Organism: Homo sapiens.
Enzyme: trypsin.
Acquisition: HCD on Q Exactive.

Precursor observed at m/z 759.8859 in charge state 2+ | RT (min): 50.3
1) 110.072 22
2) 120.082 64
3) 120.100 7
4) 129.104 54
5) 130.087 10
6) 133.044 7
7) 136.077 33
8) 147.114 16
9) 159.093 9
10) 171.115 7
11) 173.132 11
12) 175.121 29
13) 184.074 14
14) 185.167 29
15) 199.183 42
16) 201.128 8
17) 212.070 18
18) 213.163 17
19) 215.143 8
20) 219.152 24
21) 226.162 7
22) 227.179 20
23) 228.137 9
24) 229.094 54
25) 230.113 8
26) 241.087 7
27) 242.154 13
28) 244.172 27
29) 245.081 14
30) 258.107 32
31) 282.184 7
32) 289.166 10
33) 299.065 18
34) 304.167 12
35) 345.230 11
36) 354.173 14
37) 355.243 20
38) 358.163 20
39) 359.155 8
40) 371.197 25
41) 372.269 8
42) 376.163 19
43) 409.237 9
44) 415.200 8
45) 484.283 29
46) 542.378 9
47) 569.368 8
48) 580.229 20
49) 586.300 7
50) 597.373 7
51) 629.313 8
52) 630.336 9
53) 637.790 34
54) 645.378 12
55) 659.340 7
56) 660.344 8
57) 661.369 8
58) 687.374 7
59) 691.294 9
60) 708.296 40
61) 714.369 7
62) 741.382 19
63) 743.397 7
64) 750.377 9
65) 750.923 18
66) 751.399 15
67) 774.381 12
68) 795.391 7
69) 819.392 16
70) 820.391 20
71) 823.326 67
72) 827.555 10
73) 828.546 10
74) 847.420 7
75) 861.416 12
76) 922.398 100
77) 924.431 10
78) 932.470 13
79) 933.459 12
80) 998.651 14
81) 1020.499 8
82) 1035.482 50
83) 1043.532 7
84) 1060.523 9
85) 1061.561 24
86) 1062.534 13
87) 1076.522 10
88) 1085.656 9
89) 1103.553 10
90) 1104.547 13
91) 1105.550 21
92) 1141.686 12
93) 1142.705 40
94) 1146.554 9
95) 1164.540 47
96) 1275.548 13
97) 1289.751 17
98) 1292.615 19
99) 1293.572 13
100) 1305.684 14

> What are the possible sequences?
1) LLQEIVDQC(cam)MNR (confidence 99%)

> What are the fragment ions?
| m/z | ion |
|---|---|
| 133.04 | immonium C(cam) |
| 175.12 | y1 |
| 199.18 | a2 |
| 227.18 | b2 |
| 289.17 | y2 |
| 355.24 | b3 |
| 371.20 | int LQE |
| 484.28 | b4 |
| 569.37 | a5 |
| 580.23 | y4 |
| 597.37 | b5 |
| 637.79 | y10-H2O²⁺ |
| 708.30 | y5 |
| 823.33 | y6 |
| 922.40 | y7 |
| 1035.48 | y8 |
| 1164.54 | y9 |
| 1275.55 | y10-NH3 |

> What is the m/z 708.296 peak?
The m/z 708.296 peak is y5, meaning the last 5 residues (QCMNR), charge 1+.

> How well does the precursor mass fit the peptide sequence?
The m/z calculates to 759.8738, so the error is +15.9 ppm.

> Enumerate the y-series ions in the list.
y1, y2, y4, y5, y6, y7, y8 and y9.